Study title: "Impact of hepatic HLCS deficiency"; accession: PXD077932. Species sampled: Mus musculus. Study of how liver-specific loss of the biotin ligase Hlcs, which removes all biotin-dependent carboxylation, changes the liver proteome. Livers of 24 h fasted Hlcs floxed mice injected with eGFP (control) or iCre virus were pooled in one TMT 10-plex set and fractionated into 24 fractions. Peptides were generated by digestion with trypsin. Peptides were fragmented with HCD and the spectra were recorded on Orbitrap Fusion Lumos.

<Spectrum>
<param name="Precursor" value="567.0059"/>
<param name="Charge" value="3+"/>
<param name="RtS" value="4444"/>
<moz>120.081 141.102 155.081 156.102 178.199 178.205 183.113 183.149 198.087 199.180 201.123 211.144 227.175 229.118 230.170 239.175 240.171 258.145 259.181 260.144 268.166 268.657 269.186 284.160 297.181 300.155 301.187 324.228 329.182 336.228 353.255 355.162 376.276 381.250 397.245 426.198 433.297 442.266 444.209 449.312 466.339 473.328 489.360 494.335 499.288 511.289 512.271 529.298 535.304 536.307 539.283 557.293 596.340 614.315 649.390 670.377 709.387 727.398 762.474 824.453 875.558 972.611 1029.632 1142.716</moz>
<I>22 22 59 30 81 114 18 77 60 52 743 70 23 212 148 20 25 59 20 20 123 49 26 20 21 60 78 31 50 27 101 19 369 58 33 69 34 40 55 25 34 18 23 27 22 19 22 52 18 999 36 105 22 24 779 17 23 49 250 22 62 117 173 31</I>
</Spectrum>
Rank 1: DIASGLIGPLILC(cam)K(tmt) (prob. 0.99)
Modifications: carbamidomethylation on C13 and a TMT 6/10/11-plex tag on K14; Precursor error: +0.4 ppm; Share of listed intensity explained: 83%; Backbone bonds with an ion: 11 of 13; Protein: Ceruloplasmin (Cp, Q61147); Measured neutral mass: 1697.996 Da
Explained peaks: y1 +K(tmt) = 376.276, y2 +C(cam) = 536.307, y2²⁺ = 268.657, y3 +L = 649.390, y4 +I = 762.474, y5 +L = 875.558, y6 +P = 972.611, y7 +G = 1029.632, y8 +I = 1142.716, b2 +DI = 229.118, b3 +A = 300.155, b5 +SG = 444.209, b6 +L = 557.293, b7 +I = 670.377, b8 +G = 727.398, b9 +P = 824.453, y2-NH3²⁺ = 260.144, b5-H2O = 426.198, b6-H2O = 539.283, b8-H2O = 709.387, a2 = 201.123, a6 = 529.298, internal-GP = 155.081, internal-PL-CO = 183.149, internal-LI-CO = 199.180, internal-PL = 211.144, internal-LI = 227.175, internal-SGL = 258.145, internal-IGP = 268.166, internal-PLI = 324.228, internal-IASG = 329.182, internal-LIGP = 381.250, intact tag = 230.170